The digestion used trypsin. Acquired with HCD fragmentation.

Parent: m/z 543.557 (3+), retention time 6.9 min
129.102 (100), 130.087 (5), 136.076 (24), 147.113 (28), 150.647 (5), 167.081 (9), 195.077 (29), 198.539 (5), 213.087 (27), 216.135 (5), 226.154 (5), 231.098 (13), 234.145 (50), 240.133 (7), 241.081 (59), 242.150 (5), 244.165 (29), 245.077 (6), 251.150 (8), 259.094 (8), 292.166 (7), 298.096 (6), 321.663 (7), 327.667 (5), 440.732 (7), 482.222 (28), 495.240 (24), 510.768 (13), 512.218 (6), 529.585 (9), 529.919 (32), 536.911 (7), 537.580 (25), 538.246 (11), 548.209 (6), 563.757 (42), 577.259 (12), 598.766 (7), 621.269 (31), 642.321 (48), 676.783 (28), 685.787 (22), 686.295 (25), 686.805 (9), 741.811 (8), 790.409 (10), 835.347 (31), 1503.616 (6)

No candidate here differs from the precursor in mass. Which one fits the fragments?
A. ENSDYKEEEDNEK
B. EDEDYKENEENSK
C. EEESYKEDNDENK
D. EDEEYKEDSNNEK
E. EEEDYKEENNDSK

(E)

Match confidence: near certain, 99%
Labelled peaks: 129.102 -> y(1)-18, 130.087 -> y(1)-17, 136.076 -> Y immonium, 147.113 -> y(1), 216.135 -> y(2)-18, 231.098 -> a(2), 234.145 -> y(2), 241.081 -> b(2)-18, 245.077 -> internal-ED, 259.094 -> b(2), 292.166 -> internal-YK, 482.222 -> y(8)^2+, 563.757 -> y(9)^2+, 577.259 -> y(5), 621.269 -> y(10)^2+, 676.783 -> y(11)-18^2+, 685.787 -> y(11)^2+, 686.295 -> y(11)^2+ 13C, 835.347 -> y(7)